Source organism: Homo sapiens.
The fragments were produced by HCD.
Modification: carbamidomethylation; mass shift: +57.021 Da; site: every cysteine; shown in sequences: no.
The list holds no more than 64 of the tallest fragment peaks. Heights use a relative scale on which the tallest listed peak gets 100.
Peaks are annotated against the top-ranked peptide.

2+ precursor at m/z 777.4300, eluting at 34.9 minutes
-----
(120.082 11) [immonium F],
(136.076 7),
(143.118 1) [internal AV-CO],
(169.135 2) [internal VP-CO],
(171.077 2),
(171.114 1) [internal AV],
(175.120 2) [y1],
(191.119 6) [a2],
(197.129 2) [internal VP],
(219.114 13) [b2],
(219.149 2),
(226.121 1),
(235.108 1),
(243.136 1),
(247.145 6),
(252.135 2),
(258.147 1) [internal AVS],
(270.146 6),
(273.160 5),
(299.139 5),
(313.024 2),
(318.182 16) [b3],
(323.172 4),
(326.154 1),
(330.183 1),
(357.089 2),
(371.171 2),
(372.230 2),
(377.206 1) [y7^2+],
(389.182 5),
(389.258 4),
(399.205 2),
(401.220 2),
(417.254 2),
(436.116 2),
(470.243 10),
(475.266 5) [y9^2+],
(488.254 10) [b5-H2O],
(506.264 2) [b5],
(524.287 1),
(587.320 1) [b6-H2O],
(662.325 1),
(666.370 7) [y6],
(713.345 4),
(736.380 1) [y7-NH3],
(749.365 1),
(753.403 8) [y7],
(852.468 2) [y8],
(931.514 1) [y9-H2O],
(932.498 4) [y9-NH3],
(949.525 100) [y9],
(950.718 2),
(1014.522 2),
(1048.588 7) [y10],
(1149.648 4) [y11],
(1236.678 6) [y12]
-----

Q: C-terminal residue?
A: It is arginine (R).

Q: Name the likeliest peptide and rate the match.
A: FAVSTVPVSGPSHLR (confidence 99%)

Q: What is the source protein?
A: Putative hydrolase DDAH2 (DDAH2, O95865), residues 159 to 173.